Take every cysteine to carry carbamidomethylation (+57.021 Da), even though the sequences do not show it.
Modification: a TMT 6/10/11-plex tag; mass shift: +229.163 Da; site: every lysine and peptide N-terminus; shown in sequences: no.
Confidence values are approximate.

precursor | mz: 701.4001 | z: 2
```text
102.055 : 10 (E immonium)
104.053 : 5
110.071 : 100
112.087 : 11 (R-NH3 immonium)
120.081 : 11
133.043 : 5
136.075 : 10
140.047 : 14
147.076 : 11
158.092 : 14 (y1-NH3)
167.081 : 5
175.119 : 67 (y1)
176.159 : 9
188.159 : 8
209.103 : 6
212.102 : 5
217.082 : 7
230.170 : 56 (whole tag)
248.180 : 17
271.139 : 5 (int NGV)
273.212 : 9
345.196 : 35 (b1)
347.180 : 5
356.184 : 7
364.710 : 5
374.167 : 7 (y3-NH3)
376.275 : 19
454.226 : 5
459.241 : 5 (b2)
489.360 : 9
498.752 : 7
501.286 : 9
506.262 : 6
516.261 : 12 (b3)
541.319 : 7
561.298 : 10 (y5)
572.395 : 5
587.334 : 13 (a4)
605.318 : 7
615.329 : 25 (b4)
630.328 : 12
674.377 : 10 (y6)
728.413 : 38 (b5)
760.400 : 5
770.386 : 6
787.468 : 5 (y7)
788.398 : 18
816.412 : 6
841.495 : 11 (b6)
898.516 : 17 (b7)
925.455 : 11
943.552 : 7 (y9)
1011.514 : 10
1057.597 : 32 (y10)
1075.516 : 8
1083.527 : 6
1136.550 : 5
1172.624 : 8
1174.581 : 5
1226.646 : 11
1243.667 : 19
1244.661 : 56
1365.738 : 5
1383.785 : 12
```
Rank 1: DNGVIIGLSER (confidence 99%)
Chemical formula: C57[13C]4H105N16[15N]O20
Precursor error: +2.1 ppm
From protein: Tripeptidyl-peptidase 2 (NEMVEDRAFT_v1g176183, A7T1C0)
Position in protein: 84-94
Organism: Nematostella vectensis
Observed mass: 1400.786 Da
Order not shown by the fragments: L8-E10

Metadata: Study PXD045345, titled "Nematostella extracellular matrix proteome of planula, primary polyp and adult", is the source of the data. The sample derives from Nematostella vectensis. Sample details: material: decellularized mesoglea (extracellular matrix). Protease used: trypsin. Spectrometer: Q Exactive.